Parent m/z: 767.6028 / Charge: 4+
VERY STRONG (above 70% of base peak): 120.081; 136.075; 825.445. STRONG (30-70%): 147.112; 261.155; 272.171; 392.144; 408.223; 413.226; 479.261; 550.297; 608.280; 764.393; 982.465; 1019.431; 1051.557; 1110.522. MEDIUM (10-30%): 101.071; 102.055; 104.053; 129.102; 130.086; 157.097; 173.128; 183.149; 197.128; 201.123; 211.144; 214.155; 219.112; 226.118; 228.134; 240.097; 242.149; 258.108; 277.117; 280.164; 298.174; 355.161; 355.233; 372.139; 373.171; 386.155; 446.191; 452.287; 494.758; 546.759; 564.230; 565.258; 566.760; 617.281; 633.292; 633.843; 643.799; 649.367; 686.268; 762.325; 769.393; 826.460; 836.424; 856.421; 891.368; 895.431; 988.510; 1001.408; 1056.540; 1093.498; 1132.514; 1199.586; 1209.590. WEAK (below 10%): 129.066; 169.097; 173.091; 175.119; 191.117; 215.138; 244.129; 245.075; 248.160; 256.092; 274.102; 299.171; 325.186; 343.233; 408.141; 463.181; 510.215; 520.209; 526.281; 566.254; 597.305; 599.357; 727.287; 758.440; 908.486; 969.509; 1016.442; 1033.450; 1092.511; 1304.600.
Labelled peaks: 101.071 (imm(Q)), 102.055 (imm(E)), 104.053 (imm(M)), 120.081 (imm(F)), 129.102 (a2), 130.086 (y1-NH3), 136.075 (imm(Y)), 147.112 (y1), 157.097 (b2), 173.091 (internal TA), 191.117 (internal AF-CO), 197.128 (internal IT-H2O), 214.155 (internal QI-CO), 215.138 (internal IT), 219.112 (internal AF), 228.134 (internal VQ), 240.097 (internal EQ-H2O), 242.149 (internal QI), 244.129 (y2-NH3), 245.075 (internal ED), 256.092 (internal GTD-H2O), 258.108 (internal EQ), 261.155 (y2), 274.102 (internal GTD), 277.117 (internal FE), 325.186 (y6++), 355.161 (b4-H2O), 373.171 (b4), 392.144 (internal FED), 408.141 (internal EDY), 408.223 (y3), 463.181 (internal AFED), 479.261 (y4), 520.209 (b5), 546.759 (y10-H2O++), 550.297 (y5), 633.292 (b6), 649.367 (y6), 762.325 (b7), 764.393 (y7), 891.368 (b8), 895.431 (y8), 982.465 (y9), 1019.431 (b9), 1092.511 (y10-H2O), 1093.498 (y10-NH3), 1110.522 (y10), 1132.514 (b10), 1209.590 (y11), 1304.600 (b12)
Likeliest peptide: VGTDM[+15.9949]LEEQITAFEDYVQSMDVAAFNK, 0.99
Formula: C133H203N31O48S2; Cleavages seen: 20 of 26; Source protein: Elongation factor 1-beta (EEF1B2, P24534); Protein's organism: Homo sapiens; Precursor neutral mass: 3066.382 Da; Stretches of unproven order: V1-G2, T3-D4, T11-A12, F13-Y16

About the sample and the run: Source organism: Homo sapiens. The sample: material: cell line; strain: 59M. Proteolysis: trypsin. Fragmented using HCD.